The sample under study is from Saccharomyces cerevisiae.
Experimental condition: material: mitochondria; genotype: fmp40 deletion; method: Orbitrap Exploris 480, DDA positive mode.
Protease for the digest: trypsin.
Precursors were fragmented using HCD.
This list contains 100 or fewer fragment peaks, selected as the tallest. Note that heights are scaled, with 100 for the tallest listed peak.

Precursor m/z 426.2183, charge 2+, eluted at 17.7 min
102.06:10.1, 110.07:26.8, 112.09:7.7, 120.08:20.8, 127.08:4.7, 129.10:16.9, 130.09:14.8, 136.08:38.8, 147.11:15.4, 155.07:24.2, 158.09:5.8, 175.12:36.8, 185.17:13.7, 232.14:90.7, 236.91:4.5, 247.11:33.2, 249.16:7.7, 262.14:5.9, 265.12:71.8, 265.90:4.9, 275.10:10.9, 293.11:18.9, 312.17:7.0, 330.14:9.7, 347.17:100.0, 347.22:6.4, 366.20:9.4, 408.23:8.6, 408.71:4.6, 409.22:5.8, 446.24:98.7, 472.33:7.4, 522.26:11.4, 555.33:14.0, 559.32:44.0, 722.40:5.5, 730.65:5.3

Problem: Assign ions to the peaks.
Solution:
m/z 102.06: a1
m/z 112.09: imm. R-NH3
m/z 136.08: imm. Y
m/z 158.09: y1-NH3
m/z 175.12: y1
m/z 232.14: y2
m/z 265.12: a2
m/z 275.10: b2-H2O
m/z 293.11: b2
m/z 330.14: y3-NH3
m/z 347.17: y3
m/z 446.24: y4
m/z 559.32: y5

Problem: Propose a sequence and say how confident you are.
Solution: EYIVN(+0.98)GR
Reliability: 99%

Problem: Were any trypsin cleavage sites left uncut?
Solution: The peptide contains none.

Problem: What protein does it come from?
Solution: Large ribosomal subunit protein mL41 (MRPL27, P36526), residues 124 to 130.